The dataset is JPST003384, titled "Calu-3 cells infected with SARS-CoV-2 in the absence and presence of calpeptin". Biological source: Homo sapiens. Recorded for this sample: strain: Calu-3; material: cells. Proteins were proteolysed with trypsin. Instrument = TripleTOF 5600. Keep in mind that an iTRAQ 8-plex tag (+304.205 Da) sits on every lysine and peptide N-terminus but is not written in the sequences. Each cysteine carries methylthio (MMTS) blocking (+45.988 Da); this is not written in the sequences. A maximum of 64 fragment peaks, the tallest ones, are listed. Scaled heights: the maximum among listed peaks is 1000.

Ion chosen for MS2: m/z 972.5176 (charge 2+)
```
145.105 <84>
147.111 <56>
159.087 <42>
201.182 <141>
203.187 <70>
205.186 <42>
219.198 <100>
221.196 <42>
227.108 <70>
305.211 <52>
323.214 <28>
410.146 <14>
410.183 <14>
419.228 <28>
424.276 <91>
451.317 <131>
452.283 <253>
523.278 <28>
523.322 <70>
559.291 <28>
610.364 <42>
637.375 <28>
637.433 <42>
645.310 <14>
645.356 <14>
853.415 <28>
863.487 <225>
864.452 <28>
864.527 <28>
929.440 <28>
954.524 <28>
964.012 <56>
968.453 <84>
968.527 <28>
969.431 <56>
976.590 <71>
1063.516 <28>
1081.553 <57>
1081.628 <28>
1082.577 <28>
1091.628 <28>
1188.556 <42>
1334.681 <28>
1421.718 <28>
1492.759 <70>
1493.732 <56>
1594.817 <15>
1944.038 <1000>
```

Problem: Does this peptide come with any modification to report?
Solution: No, none to report.

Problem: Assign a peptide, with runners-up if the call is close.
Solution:
1. FASENDLPEWK, high, 99%

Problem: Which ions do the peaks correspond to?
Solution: y1 = 451.317 | y4 = 863.487 | y5 = 976.590 | y8 = 1334.681 | y9 = 1421.718 | y10 = 1492.759 | b1 = 452.283 | b2 = 523.322 | b6 = 968.453 | b7 = 1081.553 | b10 = 1493.732 | b7-H2O = 1063.516 | precursor-NH3^2+ = 964.012 | precursor = 1944.038 | tag ion = 305.211

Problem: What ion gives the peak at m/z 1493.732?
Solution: m/z 1493.732, ion b10, the first 10 residues (FASENDLPEW), charge 1+.

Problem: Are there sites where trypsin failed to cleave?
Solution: The peptide contains none.

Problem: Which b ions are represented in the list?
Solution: b1, b2, b6, b7 and b10.

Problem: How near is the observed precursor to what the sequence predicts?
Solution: That is an error of -2.2 ppm, since the calculated m/z is 972.5198.